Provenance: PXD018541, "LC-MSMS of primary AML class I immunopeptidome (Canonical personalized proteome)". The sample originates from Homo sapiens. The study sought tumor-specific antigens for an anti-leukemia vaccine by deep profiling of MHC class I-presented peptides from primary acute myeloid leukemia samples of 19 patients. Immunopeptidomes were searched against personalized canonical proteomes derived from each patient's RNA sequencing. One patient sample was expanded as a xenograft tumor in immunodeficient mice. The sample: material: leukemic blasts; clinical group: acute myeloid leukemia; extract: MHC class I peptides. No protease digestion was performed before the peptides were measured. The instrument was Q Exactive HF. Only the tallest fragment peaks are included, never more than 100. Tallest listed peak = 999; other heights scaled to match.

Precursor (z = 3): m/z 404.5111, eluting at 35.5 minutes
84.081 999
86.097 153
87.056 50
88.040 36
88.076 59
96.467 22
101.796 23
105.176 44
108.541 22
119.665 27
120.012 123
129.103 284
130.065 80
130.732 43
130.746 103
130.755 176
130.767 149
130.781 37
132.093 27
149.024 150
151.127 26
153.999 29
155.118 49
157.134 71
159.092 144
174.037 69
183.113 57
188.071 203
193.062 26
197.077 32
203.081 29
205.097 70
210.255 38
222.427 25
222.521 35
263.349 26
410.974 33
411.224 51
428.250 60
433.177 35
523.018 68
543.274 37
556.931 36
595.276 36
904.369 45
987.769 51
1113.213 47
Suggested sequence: SSPCELRM[+15.9949]SW [tentative]
Precursor neutral mass: 1210.511 Da
Ion assignments:
86.097  Imm-L/I
159.092  Imm-W
205.097  y1
595.276  y4